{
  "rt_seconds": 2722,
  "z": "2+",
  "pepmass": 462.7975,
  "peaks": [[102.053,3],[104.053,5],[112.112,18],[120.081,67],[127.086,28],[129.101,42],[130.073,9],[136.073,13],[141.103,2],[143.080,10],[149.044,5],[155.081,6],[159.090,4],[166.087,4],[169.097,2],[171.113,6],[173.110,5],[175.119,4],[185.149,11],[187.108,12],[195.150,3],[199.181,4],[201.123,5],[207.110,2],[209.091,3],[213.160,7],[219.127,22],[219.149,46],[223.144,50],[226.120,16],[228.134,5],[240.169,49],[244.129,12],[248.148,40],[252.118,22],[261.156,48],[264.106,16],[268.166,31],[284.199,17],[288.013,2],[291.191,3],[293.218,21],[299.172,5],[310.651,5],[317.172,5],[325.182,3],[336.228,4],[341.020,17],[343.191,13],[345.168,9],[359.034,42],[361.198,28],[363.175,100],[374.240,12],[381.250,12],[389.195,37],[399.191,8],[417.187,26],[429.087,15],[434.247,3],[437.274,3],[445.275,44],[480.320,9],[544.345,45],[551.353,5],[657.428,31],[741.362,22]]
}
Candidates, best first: {"(+26.02)-QLIVAINK": "strong"}
Mass error: +0.0 ppm | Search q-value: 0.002 | Measured neutral mass: 923.580 Da
Fragment assignments: 127.086 (a1), 129.101 (y1-H2O), 155.081 (b1), 223.144 (y4(2+)), 240.169 (a2), 244.129 (y2-NH3), 261.156 (y2), 268.166 (b2), 284.199 (internal IVA), 299.172 (internal AIN), 374.240 (y3), 381.250 (b3), 445.275 (y4), 480.320 (b4), 544.345 (y5), 551.353 (b5), 657.428 (y6)

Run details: The protease here was trypsin.